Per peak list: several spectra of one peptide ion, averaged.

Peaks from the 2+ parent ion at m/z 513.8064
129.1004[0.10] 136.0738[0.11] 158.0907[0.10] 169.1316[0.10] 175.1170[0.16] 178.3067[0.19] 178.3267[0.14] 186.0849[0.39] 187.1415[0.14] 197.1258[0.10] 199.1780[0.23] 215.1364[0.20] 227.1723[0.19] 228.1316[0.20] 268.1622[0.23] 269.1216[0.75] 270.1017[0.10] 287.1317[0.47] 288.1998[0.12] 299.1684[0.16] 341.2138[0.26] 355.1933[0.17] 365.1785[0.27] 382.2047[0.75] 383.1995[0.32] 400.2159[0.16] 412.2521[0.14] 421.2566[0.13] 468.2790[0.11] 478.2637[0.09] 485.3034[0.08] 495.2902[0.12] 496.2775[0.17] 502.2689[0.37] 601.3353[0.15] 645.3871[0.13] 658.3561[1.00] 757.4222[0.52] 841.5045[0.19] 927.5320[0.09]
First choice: VGIVGVGNVGR (prob. 0.99)
Modifications: none; Elemental formula: C44H79N15O13; Protein: Erythronate-4-phosphate dehydrogenase (pdxB, P05459); Residues: 119-129; Order not shown by the fragments: G2-I3, G7-G10
Fragment annotation: 658.36 (y7+) | 757.42 (y8+) | 502.27 (y5+) | 175.12 (y1+) | 601.34 (y6+) | 129.10 (a2+) | 158.09 (y1-NH3+) | 927.53 (y10+)

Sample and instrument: The sample was obtained from Escherichia coli. Fragmentation was carried out by HCD.